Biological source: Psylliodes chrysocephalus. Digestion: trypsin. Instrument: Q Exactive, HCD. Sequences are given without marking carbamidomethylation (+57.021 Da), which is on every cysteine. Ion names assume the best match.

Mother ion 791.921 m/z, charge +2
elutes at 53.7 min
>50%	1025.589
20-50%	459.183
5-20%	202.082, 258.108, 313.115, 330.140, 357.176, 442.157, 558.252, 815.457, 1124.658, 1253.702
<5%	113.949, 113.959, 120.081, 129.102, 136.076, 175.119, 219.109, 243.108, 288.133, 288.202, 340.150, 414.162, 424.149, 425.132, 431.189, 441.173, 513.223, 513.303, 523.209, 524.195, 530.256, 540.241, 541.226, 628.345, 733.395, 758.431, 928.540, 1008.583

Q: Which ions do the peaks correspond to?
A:
  175.119 y1
  202.082 b2
  243.108 internal-NQ
  258.108 internal-QE
  288.202 y2
  313.115 b3-NH3
  330.140 b3
  357.176 internal-QEV
  431.189 a4
  441.173 b4-H2O
  442.157 b4-NH3
  459.183 b4
  513.303 y9++
  530.256 a5
  540.241 b5-H2O
  541.226 b5-NH3
  558.252 b5
  758.431 y6
  815.457 y7
  928.540 y8
  1025.589 y9
  1124.658 y10
  1253.702 y11

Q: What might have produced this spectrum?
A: SNQEVPLGGWQVIR
Estimated probability: 99%